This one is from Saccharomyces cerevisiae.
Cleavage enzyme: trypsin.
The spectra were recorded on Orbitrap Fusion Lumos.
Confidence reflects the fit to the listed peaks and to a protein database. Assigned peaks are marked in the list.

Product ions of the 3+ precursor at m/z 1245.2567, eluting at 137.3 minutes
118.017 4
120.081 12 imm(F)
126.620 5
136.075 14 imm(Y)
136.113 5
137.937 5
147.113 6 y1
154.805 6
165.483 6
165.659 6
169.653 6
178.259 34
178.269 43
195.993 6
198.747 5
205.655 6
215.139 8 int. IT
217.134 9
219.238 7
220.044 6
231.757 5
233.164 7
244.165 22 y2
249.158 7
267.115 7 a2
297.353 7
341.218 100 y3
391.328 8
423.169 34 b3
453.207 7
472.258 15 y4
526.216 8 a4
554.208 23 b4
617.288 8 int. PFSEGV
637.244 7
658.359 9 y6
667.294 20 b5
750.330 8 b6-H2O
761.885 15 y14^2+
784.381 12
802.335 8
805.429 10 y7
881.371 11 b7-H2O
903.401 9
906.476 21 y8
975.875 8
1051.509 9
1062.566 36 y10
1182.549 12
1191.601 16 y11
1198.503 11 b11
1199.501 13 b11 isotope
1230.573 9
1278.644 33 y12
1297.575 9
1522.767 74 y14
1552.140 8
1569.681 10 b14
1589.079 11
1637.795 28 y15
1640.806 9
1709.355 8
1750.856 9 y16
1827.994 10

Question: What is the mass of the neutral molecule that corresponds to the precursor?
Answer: 3732.748 Da; that is (m/z − 1.00728) times 3.

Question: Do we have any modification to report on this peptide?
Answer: The answer is no.

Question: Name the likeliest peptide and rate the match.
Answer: MYQMITMGGNAELELVDSLDPFSEGVTFSVMPPK
Est. probability: 99%

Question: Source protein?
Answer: Structural maintenance of chromosomes protein 4 (SMC4, Q12267), residues 1281 to 1314.